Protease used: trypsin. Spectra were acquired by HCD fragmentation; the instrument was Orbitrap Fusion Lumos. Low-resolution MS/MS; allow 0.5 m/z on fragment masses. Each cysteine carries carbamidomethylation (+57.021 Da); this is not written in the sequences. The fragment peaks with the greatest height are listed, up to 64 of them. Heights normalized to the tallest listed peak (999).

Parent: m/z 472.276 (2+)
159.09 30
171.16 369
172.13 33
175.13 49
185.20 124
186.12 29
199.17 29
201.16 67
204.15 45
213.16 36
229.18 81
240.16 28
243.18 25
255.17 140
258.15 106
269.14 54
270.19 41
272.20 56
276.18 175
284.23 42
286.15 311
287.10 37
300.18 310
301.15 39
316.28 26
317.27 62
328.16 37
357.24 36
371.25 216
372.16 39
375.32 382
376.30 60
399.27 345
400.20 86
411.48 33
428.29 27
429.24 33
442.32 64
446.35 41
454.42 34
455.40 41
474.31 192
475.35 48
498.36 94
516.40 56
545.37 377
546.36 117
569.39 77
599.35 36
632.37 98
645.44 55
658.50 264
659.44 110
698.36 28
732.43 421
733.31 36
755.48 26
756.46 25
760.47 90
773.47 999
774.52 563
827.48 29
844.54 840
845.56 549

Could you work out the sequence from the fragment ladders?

At charge 2+, a precursor m/z of 472.276 gives a neutral mass of 942.537 Da.

y series, C-terminal residue first, counted from water plus a proton (19.018):
y2 276.18: +257.16 = possibly A + W, or C(+57.02) + P, or E + K/Q, or R + T (order not shown)
y3 375.32: +99.14 = V
y4 474.31: +98.99 = V
y5 545.37: +71.06 = A
y6 658.50: +113.13 = L/I
y7 773.47: +114.97 = D
y8 844.54: +71.07 = A
Remaining mass between the last y ion and MH+: 99.00 = V

b series, read from the N-terminus, beginning at a proton (1.007):
b2 171.16: +170.15 = possibly A + V, or G + L/I (order not shown)
b3 286.15: +114.99 = D
b4 399.27: +113.12 = L/I
b6 569.39: +170.12 = possibly A + V, or G + L/I (order not shown)
What remains between the final b ion and the whole peptide (MH+, less water)? 356.14 = a stretch of undetermined residues

Combined: VADLAVV{257.16}. These steps give only the mass of each gap. Each L may be isoleucine.

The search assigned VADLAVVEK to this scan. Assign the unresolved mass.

EK weighs 257.138, for the gap of 257.16.
Calculated mass 942.539 Da; observed 942.537 Da.

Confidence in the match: 0.99
Matched peaks: 171.16 is b2, 258.15 is a3 or y2-H2O, 276.18 is y2, 286.15 is b3, 357.24 is y3-H2O, 371.25 is a4, 375.32 is y3, 376.30 is y3 isotope, 399.27 is b4, 400.20 is b4 isotope, 442.32 is a5, 474.31 is y4, 475.35 is y4 isotope, 545.37 is y5, 546.36 is y5 isotope, 569.39 is b6, 658.50 is y6, 659.44 is y6 isotope, 755.48 is y7-H2O, 773.47 is y7, 774.52 is y7 isotope, 827.48 is y8-NH3, 844.54 is y8, 845.56 is y8 isotope